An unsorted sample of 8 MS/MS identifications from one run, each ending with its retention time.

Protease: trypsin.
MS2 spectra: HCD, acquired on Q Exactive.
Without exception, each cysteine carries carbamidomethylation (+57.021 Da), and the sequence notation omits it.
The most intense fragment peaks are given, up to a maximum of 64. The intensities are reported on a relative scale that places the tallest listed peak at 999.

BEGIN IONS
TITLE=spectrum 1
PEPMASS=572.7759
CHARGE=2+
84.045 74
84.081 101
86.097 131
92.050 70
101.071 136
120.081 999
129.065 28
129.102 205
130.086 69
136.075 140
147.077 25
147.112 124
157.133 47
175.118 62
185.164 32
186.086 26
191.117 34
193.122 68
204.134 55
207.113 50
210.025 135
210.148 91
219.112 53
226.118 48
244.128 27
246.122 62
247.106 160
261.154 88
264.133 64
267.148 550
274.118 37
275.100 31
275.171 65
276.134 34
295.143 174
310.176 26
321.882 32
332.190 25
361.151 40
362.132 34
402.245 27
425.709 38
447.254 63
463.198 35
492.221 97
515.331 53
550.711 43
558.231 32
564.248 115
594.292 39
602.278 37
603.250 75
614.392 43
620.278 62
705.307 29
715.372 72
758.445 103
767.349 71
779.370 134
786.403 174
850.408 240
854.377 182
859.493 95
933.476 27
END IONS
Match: FFAGQM[Oxidation]TAAGK
Confidence: 0.99
Fragment annotation: {"84.045": "immonium Q-NH3", "84.081": "immonium K-NH3", "101.071": "immonium Q", "120.081": "immonium F", "129.065": "AG internal", "129.102": "y(1)-H2O+", "130.086": "y(1)-NH3+", "147.112": "y(1)+", "186.086": "GQ internal", "191.117": "FA-CO internal", "204.134": "y(2)+", "219.112": "FA internal", "226.118": "TAA-H2O internal", "244.128": "TAA internal", "267.148": "a(2)+", "275.171": "y(3)+", "276.134": "FAG internal", "295.143": "b(2)+", "425.709": "y(9)++", "447.254": "y(5)+", "594.292": "y(6)+", "715.372": "y(8)-CH4SO+", "779.370": "y(8)+", "786.403": "y(9)-CH4SO+", "850.408": "y(9)+", "933.476": "y(10)-CH4SO+"}
tR = 41.4 min

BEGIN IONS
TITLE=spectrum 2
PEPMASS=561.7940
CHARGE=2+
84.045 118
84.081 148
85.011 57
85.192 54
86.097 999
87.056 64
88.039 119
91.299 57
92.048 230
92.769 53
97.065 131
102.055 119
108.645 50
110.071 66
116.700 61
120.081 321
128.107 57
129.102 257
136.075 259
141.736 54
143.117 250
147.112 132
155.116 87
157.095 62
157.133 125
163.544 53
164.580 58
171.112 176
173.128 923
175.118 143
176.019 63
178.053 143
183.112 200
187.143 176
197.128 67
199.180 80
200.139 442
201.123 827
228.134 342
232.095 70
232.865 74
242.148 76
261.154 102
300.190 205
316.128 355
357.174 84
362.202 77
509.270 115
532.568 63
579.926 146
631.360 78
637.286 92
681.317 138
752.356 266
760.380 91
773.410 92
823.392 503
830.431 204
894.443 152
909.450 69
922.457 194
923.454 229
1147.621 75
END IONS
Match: SLVAAGDFTNK
Confidence: 0.99
Fragment annotation: {"84.081": "immonium K-NH3", "86.097": "immonium L/I", "87.056": "immonium N", "88.039": "immonium D", "120.081": "immonium F", "129.102": "y(1)-H2O+", "143.117": "VA-CO internal", "147.112": "y(1)+", "171.112": "VA internal", "173.128": "a(2)+", "183.112": "b(2)-H2O+", "201.123": "b(2)+", "242.148": "VAA internal", "261.154": "y(2)+", "300.190": "b(3)+", "362.202": "y(3)+", "509.270": "y(4)+", "681.317": "y(6)+", "752.356": "y(7)+", "823.392": "y(8)+", "922.457": "y(9)+"}
tR = 59.3 min

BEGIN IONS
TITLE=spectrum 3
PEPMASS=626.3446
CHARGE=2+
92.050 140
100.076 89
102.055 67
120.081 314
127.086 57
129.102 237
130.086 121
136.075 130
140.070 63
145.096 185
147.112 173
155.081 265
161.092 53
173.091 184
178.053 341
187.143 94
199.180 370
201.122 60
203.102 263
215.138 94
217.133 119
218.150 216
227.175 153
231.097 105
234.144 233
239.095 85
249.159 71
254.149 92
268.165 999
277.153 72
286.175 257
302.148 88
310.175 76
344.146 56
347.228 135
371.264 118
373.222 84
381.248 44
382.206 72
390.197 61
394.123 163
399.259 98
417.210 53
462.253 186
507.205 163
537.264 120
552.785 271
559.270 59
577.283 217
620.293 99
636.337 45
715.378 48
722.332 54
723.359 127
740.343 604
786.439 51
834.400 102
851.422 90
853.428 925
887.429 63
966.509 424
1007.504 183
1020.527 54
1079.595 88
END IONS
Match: ATLIIYDDLSK
Confidence: 0.99
Fragment annotation: {"129.102": "y(1)-H2O+", "130.086": "y(1)-NH3+", "136.075": "immonium Y", "145.096": "a(2)+", "147.112": "y(1)+", "155.081": "b(2)-H2O+", "173.091": "b(2)+", "187.143": "TL-CO internal", "199.180": "LI-CO internal", "201.122": "LS internal", "215.138": "TL internal", "227.175": "LI internal", "234.144": "y(2)+", "249.159": "IY-CO internal", "268.165": "b(3)-H2O+", "277.153": "IY internal", "286.175": "b(3)+", "344.146": "DDL internal", "347.228": "y(3)+", "371.264": "a(4)+", "381.248": "b(4)-H2O+", "394.123": "YDD internal", "399.259": "b(4)+", "462.253": "y(4)+", "507.205": "IYDD internal", "559.270": "y(5)-H2O+", "577.283": "y(5)+", "722.332": "y(6)-H2O+", "740.343": "y(6)+", "853.428": "y(7)+", "966.509": "y(8)+", "1079.595": "y(9)+"}
tR = 85.2 min

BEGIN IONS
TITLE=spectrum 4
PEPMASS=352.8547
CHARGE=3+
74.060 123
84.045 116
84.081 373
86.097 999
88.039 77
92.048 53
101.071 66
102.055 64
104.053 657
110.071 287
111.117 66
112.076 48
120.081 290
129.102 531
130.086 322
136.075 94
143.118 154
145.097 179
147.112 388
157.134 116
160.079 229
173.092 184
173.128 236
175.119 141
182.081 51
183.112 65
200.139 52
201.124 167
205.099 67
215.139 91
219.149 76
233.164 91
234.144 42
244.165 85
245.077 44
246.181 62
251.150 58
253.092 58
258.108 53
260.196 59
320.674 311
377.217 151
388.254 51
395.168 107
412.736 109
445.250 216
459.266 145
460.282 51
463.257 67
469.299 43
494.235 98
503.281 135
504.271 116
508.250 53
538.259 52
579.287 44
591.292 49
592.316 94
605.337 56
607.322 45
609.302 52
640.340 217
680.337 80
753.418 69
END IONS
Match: MTALHDAAVK
Confidence: 0.99
Fragment annotation: {"74.060": "y(1)++", "84.081": "immonium K-NH3", "86.097": "immonium L/I", "88.039": "immonium D", "104.053": "immonium M", "110.071": "immonium H", "129.102": "y(1)-H2O+", "130.086": "y(1)-NH3+", "145.097": "TA-CO internal", "147.112": "y(1)+", "173.092": "TA internal", "205.099": "a(2)+", "246.181": "y(2)+", "251.150": "LH internal", "253.092": "HD internal", "258.108": "DAA internal", "320.674": "y(6)++", "377.217": "y(7)++", "388.254": "y(4)+", "395.168": "HDAA internal", "412.736": "y(8)++", "463.257": "y(9)++", "503.281": "y(5)+", "640.340": "y(6)+", "753.418": "y(7)+"}
tR = 33.5 min

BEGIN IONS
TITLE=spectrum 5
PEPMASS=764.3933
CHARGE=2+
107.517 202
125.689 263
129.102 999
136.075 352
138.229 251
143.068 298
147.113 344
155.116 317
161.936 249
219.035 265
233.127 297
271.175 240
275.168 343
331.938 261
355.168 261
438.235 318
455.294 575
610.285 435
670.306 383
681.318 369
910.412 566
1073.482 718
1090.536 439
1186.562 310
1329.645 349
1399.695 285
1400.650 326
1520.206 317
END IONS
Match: KAAALYTQAGDYQK
Confidence: 0.99
Fragment annotation: {"129.102": "y(1)-H2O+", "136.075": "immonium Y", "147.113": "y(1)+", "271.175": "b(3)+", "275.168": "y(2)+", "438.235": "y(3)+", "455.294": "b(5)+", "610.285": "y(5)+", "681.318": "y(6)+", "910.412": "y(8)+", "1073.482": "y(9)+", "1090.536": "b(11)+", "1186.562": "y(10)+", "1399.695": "y(13)+"}
tR = 43.7 min

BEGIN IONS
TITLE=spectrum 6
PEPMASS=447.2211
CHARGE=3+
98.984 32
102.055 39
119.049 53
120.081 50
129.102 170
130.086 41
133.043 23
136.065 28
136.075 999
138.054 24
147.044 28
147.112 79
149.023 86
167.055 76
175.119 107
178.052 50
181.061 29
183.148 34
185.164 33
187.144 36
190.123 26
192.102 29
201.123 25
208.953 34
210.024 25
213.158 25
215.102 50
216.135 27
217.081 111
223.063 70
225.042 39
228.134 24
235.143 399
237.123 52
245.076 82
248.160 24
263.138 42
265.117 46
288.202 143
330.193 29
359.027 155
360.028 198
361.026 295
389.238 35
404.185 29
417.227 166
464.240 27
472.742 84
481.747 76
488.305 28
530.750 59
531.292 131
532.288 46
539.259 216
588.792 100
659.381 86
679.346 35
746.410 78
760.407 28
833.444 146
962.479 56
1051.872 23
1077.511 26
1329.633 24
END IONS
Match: YVDESSKNELR
Confidence: 0.99
Fragment annotation: {"102.055": "immonium E", "136.075": "immonium Y", "175.119": "y(1)+", "215.102": "VD internal", "216.135": "SK internal", "217.081": "ES internal", "235.143": "a(2)+", "245.076": "DE internal", "263.138": "b(2)+", "288.202": "y(2)+", "330.193": "y(5)++", "417.227": "y(7)++", "472.742": "y(8)-H2O++", "481.747": "y(8)++", "530.750": "y(9)-NH3++", "531.292": "y(4)+", "539.259": "y(9)++", "588.792": "y(10)++", "659.381": "y(5)+", "746.410": "y(6)+", "833.444": "y(7)+", "962.479": "y(8)+", "1077.511": "y(9)+"}
tR = 31.2 min

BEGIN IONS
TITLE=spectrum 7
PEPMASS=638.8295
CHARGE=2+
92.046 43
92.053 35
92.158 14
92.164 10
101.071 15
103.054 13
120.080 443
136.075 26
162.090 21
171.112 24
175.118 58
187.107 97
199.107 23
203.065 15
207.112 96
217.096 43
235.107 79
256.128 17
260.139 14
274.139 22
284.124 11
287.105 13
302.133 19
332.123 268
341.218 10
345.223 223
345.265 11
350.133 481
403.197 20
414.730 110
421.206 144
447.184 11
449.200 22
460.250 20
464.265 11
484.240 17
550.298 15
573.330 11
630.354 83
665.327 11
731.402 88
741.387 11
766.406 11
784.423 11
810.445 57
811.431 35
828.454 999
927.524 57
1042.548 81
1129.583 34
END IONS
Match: FSDVPTGIDGIR
Confidence: 0.99
Fragment annotation: {"120.080": "immonium F", "171.112": "GI internal", "175.118": "y(1)+", "199.107": "PT internal", "203.065": "SD internal", "207.112": "a(2)+", "217.096": "b(2)-H2O+", "235.107": "b(2)+", "256.128": "PTG internal", "284.124": "SDV-H2O internal", "302.133": "SDV internal", "332.123": "b(3)-H2O+", "345.223": "y(3)+", "350.133": "b(3)+", "414.730": "y(8)++", "421.206": "a(4)+", "449.200": "b(4)+", "460.250": "y(4)+", "464.265": "y(9)++", "484.240": "PTGID internal", "573.330": "y(5)+", "630.354": "y(6)+", "731.402": "y(7)+", "810.445": "y(8)-H2O+", "811.431": "y(8)-NH3+", "828.454": "y(8)+", "927.524": "y(9)+", "1042.548": "y(10)+", "1129.583": "y(11)+"}
tR = 73.9 min

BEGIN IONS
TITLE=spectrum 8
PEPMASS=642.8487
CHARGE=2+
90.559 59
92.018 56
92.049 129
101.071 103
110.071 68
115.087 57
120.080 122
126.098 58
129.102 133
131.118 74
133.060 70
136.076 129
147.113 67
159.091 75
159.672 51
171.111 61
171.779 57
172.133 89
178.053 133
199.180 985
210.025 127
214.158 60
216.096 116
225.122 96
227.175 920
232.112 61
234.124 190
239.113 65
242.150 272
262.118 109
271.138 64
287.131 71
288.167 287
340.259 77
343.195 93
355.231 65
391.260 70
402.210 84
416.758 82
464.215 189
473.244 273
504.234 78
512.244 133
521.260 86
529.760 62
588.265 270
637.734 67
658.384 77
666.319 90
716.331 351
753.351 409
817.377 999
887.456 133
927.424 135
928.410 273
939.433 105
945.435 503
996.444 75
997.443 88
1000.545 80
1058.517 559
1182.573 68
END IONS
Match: LIIQTQDSNPR
Confidence: 0.99
Fragment annotation: {"101.071": "immonium Q", "199.180": "a(2)+", "227.175": "b(2)+", "242.150": "IQ internal", "340.259": "b(3)+", "343.195": "IQT internal", "355.231": "IIQ internal", "464.215": "y(8)-H2O++", "473.244": "y(4)+", "529.760": "y(9)++", "588.265": "y(5)+", "716.331": "y(6)+", "817.377": "y(7)+", "927.424": "y(8)-H2O+", "928.410": "y(8)-NH3+", "945.435": "y(8)+", "1058.517": "y(9)+"}
tR = 47.0 min